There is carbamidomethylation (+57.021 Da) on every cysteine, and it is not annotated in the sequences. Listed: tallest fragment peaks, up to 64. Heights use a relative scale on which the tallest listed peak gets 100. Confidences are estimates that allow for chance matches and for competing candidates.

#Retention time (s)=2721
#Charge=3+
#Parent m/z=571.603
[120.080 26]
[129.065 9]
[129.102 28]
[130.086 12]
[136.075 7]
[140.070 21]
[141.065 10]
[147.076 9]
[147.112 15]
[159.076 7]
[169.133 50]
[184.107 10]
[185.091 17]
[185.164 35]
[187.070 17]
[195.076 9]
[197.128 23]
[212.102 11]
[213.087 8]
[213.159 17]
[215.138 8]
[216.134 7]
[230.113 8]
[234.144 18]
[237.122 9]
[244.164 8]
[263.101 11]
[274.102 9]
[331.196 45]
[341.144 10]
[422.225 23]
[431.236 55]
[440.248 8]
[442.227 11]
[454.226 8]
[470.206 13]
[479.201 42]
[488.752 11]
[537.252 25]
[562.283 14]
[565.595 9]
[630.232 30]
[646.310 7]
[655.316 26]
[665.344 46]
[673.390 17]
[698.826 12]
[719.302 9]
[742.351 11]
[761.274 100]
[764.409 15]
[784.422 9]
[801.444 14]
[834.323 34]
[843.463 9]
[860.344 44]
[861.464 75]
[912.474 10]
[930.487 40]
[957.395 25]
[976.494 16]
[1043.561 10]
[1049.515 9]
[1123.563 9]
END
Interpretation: QTSSGEFDPVKDSTSK - confident, 99%
Formula: C71H113N19O30
Explained intensity: 50%
Bond coverage: 12 of 15
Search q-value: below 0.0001
Neutral mass: 1711.787 Da
Order not fixed by the main ion series: Q1-T2, G5-E6, S13-T14
Peak assignments: 120.080: imm(F); 129.102: y1-H2O; 130.086: y1-NH3; 147.112: y1; 169.133: internal PV-CO; 197.128: internal PV; 212.102: b2-H2O; 213.087: b2-NH3; 216.134: y2-H2O; 230.113: b2; 234.144: y2; 263.101: internal FD; 274.102: internal SGE; 422.225: y4; 431.236: y8^2; 440.248: internal DPVK; 488.752: y9^2; 537.252: y5; 562.283: y10^2; 565.595: prec-H2O^3; 646.310: y12-H2O^2; 655.316: y12^2; 665.344: y6; 698.826: y13^2; 719.302: b7-H2O; 742.351: y14^2; 764.409: y7; 834.323: b8-H2O; 843.463: y8-H2O; 861.464: y8; 976.494: y9; 1123.563: y10
Looks chimeric with: ADPVMCCYK [z=2] - 187.070: b2; 470.206: y3; 630.232: y4; 761.274: y5; 860.344: y6; 957.395: y7

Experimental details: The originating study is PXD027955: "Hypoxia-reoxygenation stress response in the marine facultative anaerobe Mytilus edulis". Origin (species): Mytilus edulis. Experimental condition: material: digestive gland mitochondria; extract: phosphoprotein enrichment; treatment: hypoxia-reoxygenation (10 min anoxia, 15 min reoxygenation). Enzyme used for proteolysis: trypsin. The instrument was Q Exactive.